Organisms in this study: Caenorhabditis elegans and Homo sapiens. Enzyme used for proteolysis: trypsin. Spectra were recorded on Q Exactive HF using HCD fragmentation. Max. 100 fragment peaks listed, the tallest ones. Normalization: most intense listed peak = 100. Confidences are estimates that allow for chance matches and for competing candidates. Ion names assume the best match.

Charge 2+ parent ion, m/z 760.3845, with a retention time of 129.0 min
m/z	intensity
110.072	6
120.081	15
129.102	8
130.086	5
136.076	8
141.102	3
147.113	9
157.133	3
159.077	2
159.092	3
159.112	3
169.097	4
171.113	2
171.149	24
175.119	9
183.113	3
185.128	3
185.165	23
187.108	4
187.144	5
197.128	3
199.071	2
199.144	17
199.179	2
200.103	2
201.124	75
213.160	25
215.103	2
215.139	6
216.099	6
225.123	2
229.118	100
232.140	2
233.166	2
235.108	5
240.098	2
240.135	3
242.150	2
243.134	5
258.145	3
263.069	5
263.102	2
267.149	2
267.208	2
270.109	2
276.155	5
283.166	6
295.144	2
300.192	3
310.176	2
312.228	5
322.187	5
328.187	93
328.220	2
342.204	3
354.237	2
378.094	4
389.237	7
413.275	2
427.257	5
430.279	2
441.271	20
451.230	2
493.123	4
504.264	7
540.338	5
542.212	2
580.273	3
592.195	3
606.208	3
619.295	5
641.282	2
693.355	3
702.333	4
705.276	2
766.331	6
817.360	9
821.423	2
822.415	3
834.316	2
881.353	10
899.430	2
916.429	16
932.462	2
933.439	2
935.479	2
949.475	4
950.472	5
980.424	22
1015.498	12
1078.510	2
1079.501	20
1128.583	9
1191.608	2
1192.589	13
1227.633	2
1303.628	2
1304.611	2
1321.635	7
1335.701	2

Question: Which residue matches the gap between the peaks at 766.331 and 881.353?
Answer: The observed gap, 115.022, agrees with the residue mass of aspartate (D), 115.027.

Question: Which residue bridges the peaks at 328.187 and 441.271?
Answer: With a residue mass of 113.084, leucine or isoleucine (L/I) matches the gap of 113.084.

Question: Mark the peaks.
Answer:
m/z 129.10: y1-H2O+
m/z 130.09: y1-NH3+
m/z 147.11: y1+
m/z 171.15: internal VV-CO
m/z 185.17: internal IV-CO
m/z 187.11: internal VD-CO
m/z 199.14: internal VV
m/z 201.12: a2+
m/z 213.16: internal IV
m/z 215.10: internal VD
m/z 215.14: internal LE-CO
m/z 225.12: internal LE-H2O
m/z 229.12: b2+
m/z 243.13: internal LE
m/z 258.15: y2-H2O+
m/z 263.07: internal DM(+15.99)
m/z 276.16: y2+
m/z 300.19: a3+
m/z 310.18: b3-H2O+
m/z 312.23: internal VLV
m/z 328.19: b3+
m/z 378.09: internal DM(+15.99)D
m/z 389.24: y3+
m/z 413.28: a4+
m/z 427.26: internal LVVD
m/z 441.27: b4+
m/z 493.12: internal DM(+15.99)DD
m/z 504.26: y4+
m/z 540.34: b5+
m/z 619.30: y5+
m/z 702.33: y6-CH4SO+
m/z 766.33: y6+
m/z 817.36: y7-CH4SO+
m/z 881.35: y7+
m/z 916.43: y8-CH4SO+
m/z 980.42: y8+
m/z 1015.50: y9-CH4SO+
m/z 1079.50: y9+
m/z 1128.58: y10-CH4SO+
m/z 1192.59: y10+

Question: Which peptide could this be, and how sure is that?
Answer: DIVLVVDM(+15.99)DDLEK
Estimated confidence: very high, 99%

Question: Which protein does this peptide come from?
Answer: VWFA domain-containing protein (CELE_T19D12.4, O76836, Caenorhabditis elegans), residues 183 to 195.